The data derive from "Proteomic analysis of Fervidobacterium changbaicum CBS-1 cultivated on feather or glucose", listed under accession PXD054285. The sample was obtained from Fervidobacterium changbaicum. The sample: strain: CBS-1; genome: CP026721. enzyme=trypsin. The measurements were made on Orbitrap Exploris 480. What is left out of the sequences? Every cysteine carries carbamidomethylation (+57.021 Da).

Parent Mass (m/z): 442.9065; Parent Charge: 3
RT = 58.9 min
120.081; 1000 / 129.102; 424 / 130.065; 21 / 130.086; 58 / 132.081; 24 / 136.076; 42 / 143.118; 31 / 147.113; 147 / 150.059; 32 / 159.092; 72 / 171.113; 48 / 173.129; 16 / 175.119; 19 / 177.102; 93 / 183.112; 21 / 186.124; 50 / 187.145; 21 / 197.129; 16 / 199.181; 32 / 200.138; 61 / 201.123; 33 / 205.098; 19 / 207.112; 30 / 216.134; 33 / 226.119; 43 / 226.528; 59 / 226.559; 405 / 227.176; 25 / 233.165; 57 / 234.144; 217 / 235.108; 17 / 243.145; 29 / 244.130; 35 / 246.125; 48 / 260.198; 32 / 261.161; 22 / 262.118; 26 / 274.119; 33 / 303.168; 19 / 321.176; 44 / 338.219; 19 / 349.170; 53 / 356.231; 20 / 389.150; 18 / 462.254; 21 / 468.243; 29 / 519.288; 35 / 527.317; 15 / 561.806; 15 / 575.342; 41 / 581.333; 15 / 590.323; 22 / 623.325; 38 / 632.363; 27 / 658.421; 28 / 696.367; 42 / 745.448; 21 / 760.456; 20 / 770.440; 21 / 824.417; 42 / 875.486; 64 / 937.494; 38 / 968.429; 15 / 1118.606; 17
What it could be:
  FGGKIENLFSSK (0.99)
Modifications: none | Calculated mass: 1325.6980 Da | Precursor error: -0.2 ppm | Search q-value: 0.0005 | Measured neutral mass: 1325.698 Da | Order taken from the database: E6-N7
Matched peaks: 120.08 [imm F], 129.10 [y1-H2O], 130.09 [y1-NH3], 147.11 [y1], 177.10 [a2], 186.12 [GK internal], 205.10 [b2], 207.11 [FS-CO internal], 216.13 [y2-H2O], 233.17 [LF-CO internal], 234.14 [y2], 235.11 [FS internal], 243.15 [b5-H2O^2], 261.16 [LF internal], 262.12 [b3], 303.17 [y3-H2O], 321.18 [y3], 356.23 [GGKI internal], 468.24 [y4], 561.81 [y10^2], 581.33 [y5], 590.32 [y11^2], 824.42 [y7], 937.49 [y8]